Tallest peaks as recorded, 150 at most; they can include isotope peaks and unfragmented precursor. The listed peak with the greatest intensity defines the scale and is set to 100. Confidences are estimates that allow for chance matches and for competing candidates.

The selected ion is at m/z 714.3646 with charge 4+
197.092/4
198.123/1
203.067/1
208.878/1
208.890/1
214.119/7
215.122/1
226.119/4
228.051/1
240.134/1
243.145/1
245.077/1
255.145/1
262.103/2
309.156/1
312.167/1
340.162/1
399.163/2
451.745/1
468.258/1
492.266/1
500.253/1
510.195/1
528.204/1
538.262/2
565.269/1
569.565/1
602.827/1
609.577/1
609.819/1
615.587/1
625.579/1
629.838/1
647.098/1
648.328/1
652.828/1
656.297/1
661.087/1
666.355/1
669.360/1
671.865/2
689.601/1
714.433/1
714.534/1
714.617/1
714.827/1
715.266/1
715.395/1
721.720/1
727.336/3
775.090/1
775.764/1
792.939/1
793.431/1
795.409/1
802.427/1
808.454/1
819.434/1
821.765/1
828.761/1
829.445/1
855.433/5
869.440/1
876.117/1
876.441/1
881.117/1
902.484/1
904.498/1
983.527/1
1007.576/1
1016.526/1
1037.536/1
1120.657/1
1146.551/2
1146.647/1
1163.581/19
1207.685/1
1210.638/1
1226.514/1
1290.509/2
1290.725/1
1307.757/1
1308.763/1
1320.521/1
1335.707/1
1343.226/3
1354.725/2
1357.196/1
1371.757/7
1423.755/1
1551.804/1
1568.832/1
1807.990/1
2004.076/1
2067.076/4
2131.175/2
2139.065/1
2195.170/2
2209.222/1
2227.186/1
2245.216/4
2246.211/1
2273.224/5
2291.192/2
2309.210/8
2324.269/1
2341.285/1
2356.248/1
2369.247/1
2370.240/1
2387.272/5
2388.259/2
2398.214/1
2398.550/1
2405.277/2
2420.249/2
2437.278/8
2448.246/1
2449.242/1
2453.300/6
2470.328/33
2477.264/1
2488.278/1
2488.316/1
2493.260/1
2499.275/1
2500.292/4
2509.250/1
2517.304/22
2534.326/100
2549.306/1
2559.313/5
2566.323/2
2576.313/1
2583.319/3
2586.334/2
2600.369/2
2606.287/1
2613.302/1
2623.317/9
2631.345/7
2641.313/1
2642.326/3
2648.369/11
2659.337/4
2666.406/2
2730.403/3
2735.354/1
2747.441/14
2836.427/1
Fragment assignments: y22-H2O at 2623.32 | b2 at 214.12 | y7 at 855.43 | b2-NH3 at 197.09 | y22 iso1 at 2642.33 | y6 at 727.34 | y3 at 399.16 | y2 at 262.10 | y2-NH3 at 245.08 | y22^4 at 661.09 | y22 at 2641.31 | y8 at 983.53 | y20-H2O at 2398.21 | y22^3 at 881.12 | y5 at 656.30 | y4 at 528.20 | b22-NH3 at 2576.31 | b21^3 at 819.43 | y23^4 at 689.60 | y8^2 at 492.27 | b2 iso1 at 215.12 | y4-H2O at 510.20
Peptide: VNPQNKAARLQISM(+31.99)C(+57.02)QKKAKEHNE
Est. probability: 35%
Not ruled out: none
Precursor neutral mass: 2853.429 Da

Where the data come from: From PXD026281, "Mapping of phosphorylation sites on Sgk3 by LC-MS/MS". Material from Homo sapiens was analysed. Sample conditions: strain: HEK 293T cells (expression host); material: purified recombinant Sgk3 protein; extract: GluC digest. The peptides result from digestion with Glu-C. Spectra were acquired on Q Exactive. Fragments with a clear isotope pattern were recalculated as singly charged ions.